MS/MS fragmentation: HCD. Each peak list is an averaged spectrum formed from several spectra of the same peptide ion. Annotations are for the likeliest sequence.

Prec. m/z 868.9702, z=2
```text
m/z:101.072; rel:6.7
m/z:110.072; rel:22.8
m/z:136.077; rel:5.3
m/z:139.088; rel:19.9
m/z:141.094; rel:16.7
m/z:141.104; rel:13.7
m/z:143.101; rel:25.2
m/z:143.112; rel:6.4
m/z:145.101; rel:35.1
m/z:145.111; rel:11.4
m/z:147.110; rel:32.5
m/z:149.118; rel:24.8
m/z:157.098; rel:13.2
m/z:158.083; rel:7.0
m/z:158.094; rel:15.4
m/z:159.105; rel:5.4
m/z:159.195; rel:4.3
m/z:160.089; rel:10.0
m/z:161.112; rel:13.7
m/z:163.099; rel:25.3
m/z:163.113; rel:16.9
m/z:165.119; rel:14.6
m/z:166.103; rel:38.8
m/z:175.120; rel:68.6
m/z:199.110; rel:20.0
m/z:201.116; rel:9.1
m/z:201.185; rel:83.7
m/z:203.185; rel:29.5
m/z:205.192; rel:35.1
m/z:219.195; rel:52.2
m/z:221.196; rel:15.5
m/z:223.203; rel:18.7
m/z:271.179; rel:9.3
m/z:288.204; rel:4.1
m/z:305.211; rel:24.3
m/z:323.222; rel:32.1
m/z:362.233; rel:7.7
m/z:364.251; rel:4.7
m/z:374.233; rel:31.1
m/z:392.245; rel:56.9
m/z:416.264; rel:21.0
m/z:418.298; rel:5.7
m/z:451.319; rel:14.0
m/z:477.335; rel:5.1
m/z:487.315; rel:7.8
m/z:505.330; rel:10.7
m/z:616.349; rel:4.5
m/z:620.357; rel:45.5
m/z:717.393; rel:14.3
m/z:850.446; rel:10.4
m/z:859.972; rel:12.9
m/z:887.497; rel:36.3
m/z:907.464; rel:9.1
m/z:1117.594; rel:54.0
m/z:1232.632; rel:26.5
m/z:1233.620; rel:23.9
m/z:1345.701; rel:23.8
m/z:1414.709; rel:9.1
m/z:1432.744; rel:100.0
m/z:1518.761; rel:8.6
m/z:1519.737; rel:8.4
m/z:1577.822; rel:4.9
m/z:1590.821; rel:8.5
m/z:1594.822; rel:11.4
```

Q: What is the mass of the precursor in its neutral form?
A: 1735.926 Da, found by subtracting 1.00728 from the m/z and multiplying the difference by 2.

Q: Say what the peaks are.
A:
y1	175.120
b1	392.245
y10	1117.594
b3	620.357
y8	887.497
y11	1232.632
intact tag	305.211
y11 13C	1233.620
y12	1345.701
y3	416.264
y1-NH3	158.094
y6	717.393
p-H2O^2	859.972
b2	505.330
b5	850.446
y2-NH3	271.179
b6	907.464
b2-H2O	487.315
immonium Q	101.072
a2	477.335
a1	364.251
y5	616.349
y2	288.204

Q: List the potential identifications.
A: [iTRAQ8plex]-SIDTEGLTAEQIR
Reliability: near certain
Competing matches: none

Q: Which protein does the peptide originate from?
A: Putative selenoprotein YdfZ (ydfZ, P64463), residues 30 to 42.